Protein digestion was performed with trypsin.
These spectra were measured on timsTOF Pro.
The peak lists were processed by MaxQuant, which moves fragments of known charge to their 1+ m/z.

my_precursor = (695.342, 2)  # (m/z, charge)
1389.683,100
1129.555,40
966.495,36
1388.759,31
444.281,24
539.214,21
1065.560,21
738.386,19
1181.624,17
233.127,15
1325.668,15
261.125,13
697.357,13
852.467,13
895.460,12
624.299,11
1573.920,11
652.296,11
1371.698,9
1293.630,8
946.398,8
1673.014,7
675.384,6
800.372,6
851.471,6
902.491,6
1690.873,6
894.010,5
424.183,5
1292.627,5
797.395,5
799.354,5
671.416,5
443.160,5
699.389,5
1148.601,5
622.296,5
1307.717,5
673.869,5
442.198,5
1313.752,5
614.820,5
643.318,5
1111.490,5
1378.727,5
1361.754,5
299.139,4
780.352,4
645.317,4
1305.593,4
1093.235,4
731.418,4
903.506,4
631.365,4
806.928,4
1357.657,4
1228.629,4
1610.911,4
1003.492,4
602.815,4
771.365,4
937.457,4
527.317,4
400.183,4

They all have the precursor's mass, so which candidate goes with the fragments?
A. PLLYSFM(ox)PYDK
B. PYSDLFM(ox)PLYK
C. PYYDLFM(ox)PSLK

The answer is C, PYYDLFM(ox)PSLK.

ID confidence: 0.99
Assigned peaks: 233.127 = a2; 261.125 = b2; 424.183 = b3; 444.281 = y4; 527.317 = y5-CH4SO; 539.214 = b4; 624.299 = a5; 652.296 = b5; 738.386 = y6; 771.365 = a6; 799.354 = b6; 851.471 = y7; 946.398 = b7; 966.495 = y8; 1065.560 = y9-CH4SO; 1129.555 = y9; 1228.629 = y10-CH4SO; 1292.627 = y10; 1293.630 = y10 isotope; 1389.683 = parent